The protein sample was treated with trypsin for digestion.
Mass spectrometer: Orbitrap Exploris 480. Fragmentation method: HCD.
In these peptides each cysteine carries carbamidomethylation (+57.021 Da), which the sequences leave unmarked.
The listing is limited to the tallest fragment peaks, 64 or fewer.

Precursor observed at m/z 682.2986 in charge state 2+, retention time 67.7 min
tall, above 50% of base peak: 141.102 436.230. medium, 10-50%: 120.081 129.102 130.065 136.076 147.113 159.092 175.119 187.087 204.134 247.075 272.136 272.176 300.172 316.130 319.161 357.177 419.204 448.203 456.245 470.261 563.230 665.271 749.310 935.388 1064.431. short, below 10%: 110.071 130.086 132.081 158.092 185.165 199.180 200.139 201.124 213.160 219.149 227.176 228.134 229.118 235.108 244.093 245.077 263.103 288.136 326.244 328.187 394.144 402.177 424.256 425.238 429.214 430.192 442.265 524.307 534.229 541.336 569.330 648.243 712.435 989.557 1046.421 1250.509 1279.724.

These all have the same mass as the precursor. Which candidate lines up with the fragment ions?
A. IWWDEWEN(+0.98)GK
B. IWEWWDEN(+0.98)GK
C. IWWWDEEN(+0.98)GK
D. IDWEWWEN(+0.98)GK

B
Matched ions (b and y): 7 for A, 11 for B, 7 for C and 6 for D.

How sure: secure, 99%
Peak assignments:
159.09  imm. W
272.18  a2
300.17  b2
129.10  y1-H2O
1064.43  y8
319.16  y3
749.31  y6
563.23  y5
204.13  y2
935.39  y7
448.20  y4
147.11  y1
1046.42  y8-H2O
430.19  y4-H2O
130.09  y1-NH3
429.21  b3
1250.51  y9